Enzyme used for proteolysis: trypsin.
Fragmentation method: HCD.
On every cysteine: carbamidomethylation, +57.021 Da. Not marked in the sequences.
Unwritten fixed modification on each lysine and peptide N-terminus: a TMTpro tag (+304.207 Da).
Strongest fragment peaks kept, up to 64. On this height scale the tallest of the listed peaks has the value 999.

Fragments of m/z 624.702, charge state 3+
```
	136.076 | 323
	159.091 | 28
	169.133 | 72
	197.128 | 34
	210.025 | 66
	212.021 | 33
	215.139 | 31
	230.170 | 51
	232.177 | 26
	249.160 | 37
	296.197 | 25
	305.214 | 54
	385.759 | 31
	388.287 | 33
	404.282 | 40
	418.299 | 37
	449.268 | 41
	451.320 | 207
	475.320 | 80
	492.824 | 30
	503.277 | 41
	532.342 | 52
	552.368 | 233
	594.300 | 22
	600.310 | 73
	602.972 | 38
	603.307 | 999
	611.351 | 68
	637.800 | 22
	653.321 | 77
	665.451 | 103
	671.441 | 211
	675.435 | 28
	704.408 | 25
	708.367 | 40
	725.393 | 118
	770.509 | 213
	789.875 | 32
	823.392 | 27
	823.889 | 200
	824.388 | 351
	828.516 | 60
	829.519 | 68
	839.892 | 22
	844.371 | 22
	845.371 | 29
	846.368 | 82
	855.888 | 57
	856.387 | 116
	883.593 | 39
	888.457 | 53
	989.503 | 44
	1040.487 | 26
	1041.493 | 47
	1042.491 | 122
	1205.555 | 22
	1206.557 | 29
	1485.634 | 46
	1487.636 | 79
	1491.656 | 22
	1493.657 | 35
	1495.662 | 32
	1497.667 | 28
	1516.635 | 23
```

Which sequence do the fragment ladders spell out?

Precursor m/z 624.702 at 3+ works out to 1871.084 Da neutral mass.

y ions in order from the C-terminus, measured from water plus a proton (19.018):
y1 451.320: +432.302 = K(+304.21)
y2 611.351: +160.031 = C(+57.02)
y3 725.393: +114.042 = N
y4 888.457: +163.064 = Y
y5 989.503: +101.046 = T
Beyond the last y ion, up to the whole peptide (MH+): 882.59 = an open gap

b ladder, read from the N-terminal end, beginning with a proton (1.007):
b1 404.282: +403.275 = V with the terminal +304.21
b2 475.320: +71.038 = A
b4 671.441: +196.121 = a gap consistent with P + V
b5 770.509: +99.068 = V
b6 883.593: +113.084 = L/I

Combined: VA<gap 196.121>VLTYNCK. These steps give only the mass of each gap. L is written for L/I.

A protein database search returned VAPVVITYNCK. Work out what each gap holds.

196.121 Da is PV, whose residues add up to 196.121.
Calculated mass 1871.084 Da; observed 1871.084 Da.

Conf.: 0.99
Peak identities: 136.076 -> immonium Y, 296.197 -> int PVV, 305.214 -> cleaved tag, 404.282 -> b1, 451.320 -> y1, 475.320 -> b2, 611.351 -> y2, 671.441 -> b4, 708.367 -> y3-NH3, 725.393 -> y3, 770.509 -> b5, 883.593 -> b6, 888.457 -> y4, 989.503 -> y5